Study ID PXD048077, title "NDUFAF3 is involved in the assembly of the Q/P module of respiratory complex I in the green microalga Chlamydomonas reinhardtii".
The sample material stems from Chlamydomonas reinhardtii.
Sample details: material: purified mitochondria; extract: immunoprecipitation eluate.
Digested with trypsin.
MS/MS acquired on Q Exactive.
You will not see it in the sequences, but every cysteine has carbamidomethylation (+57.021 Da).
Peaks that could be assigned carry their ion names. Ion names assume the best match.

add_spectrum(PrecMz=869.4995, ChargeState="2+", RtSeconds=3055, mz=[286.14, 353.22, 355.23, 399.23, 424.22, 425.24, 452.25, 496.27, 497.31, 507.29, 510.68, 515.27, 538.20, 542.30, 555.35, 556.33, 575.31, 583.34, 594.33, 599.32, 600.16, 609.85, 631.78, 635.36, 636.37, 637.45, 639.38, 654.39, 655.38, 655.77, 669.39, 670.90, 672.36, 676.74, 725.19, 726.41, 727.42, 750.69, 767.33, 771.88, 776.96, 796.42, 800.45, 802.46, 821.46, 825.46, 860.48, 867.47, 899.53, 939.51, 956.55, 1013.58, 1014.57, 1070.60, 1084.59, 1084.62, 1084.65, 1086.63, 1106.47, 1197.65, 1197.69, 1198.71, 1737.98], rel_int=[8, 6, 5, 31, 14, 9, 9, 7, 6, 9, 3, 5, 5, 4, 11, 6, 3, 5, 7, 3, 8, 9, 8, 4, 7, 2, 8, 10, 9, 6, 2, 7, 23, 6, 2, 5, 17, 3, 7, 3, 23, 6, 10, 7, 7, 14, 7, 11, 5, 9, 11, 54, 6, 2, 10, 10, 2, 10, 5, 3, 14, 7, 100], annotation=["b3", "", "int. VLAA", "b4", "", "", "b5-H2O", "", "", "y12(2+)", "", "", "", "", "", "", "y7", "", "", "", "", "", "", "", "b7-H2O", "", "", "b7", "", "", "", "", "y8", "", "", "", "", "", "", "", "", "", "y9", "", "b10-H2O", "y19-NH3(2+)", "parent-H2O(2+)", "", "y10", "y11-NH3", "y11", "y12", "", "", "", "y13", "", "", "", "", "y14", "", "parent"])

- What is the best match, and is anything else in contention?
  ADVLAAIAGGVKPGSAAAAK 0.99

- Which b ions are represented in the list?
  b3, b4 and b7.